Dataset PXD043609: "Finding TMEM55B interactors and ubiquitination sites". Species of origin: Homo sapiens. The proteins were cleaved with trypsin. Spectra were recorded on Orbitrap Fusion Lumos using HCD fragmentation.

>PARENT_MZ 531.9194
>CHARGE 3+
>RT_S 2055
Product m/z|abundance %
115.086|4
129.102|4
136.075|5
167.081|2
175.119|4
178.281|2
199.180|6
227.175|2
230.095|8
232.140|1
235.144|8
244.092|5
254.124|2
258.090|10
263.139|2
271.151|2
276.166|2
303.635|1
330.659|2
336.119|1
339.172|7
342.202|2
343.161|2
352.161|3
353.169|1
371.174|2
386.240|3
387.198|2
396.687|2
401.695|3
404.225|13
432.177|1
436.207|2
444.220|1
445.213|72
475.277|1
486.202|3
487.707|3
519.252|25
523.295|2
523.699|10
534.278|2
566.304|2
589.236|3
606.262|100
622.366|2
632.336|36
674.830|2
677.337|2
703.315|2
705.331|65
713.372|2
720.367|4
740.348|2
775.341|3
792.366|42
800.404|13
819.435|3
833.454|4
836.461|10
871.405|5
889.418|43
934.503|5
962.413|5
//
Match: NRYGDVPC[Carbamidomethyl]LDQTR, probability 99%
Explained intensity: 80% | Bonds covered: 10 of 12 | From protein: Tyrosine-protein phosphatase non-receptor type 9 (PTPN9, P43378) | Organism: Homo sapiens | Observed mass: 1592.736 Da | Order taken from the database: Y3-D5
Peak labels: 136.075 [immonium Y]; 175.119 [y1]; 230.095 [int. PC[Carbamidomethyl]-CO]; 244.092 [int. DQ]; 254.124 [b2-NH3]; 258.090 [int. PC[Carbamidomethyl]]; 271.151 [b2]; 276.166 [y2]; 303.635 [b5++]; 336.119 [int. YGD]; 353.169 [b6++]; 371.174 [int. PC[Carbamidomethyl]L]; 387.198 [y3-NH3]; 396.687 [y6++]; 401.695 [b7++]; 404.225 [y3]; 436.207 [y7-H2O++]; 445.213 [y7++]; 486.202 [int. PC[Carbamidomethyl]LD]; 519.252 [y4]; 589.236 [b5-NH3]; 606.262 [b5]; 632.336 [y5]; 677.337 [a6]; 705.331 [b6]; 740.348 [y12++]; 775.341 [y6-NH3]; 792.366 [y6]; 871.405 [y7-H2O]; 889.418 [y7]; 962.413 [b8]